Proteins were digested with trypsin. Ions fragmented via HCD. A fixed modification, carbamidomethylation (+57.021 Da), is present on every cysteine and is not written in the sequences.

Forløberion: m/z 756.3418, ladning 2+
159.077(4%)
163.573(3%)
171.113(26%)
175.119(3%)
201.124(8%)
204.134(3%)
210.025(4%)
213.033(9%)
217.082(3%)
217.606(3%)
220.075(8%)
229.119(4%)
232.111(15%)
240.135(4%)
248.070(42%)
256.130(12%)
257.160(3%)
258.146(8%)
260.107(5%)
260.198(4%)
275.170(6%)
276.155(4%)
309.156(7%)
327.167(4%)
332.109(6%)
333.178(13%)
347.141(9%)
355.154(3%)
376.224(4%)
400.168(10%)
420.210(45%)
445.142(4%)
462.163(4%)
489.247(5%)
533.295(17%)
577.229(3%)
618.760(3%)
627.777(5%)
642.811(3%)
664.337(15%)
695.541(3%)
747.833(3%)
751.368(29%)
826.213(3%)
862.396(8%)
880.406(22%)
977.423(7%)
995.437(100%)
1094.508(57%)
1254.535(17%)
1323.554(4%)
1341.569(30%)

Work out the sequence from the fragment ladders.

A precursor at m/z 756.3418 with charge 2+ means a neutral mass of 1510.669 Da.

Reading the y ions from the C-terminus, with water plus a proton (19.018) as the start:
y2 276.155: +257.137 = a gap that could be E + K, or R + T
y3 333.178: +57.023 = G
y4 420.210: +87.032 = S
y5 533.295: +113.085 = L/I
y6 664.337: +131.042 = M
y7 751.368: +87.031 = S
y8 880.406: +129.038 = E
y9 995.437: +115.031 = D
y10 1094.508: +99.071 = V
y11 1254.535: +160.027 = C(+57.02)
y12 1341.569: +87.034 = S
Interval from the last y ion to the full peptide (MH+): 170.11 = a gap that could be A + V, or G + L/I

b series (read from the N-terminus; start 1.007, a proton):
b2 171.113: +170.106 = a gap that could be A + V, or G + L/I
b3 258.146: +87.033 = S

The steps fix (170.106 Da)SCVDESMLSG(257.137 Da), where a mass stands for residues that they leave open. I and L are not distinguished.

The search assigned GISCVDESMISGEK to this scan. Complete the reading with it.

Gap 170.106 -> GI (170.106)
Gap 257.137 -> EK (257.138)
Its calculated mass is 1510.664 Da, and the precursor gives 1510.669.

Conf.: secure
Assigned peaks: {"b2": 171.113, "IS internal": 201.124, "ES internal": 217.082, "SC-28 internal": 220.075, "CV-28 internal": 232.111, "b3-18": 240.135, "SC internal": 248.070, "b3": 258.146, "CV internal": 260.107, "y2": 276.155, "DES internal": 332.109, "y3": 333.178, "SCV internal": 347.141, "b4-18": 400.168, "y4": 420.210, "y5": 533.295, "y11^2": 627.777, "y6": 664.337, "precursor-17^2": 747.833, "y7": 751.368, "y8-18": 862.396, "y8": 880.406, "y9-18": 977.423, "y9": 995.437, "y10": 1094.508, "y11": 1254.535, "y12-18": 1323.554, "y12": 1341.569}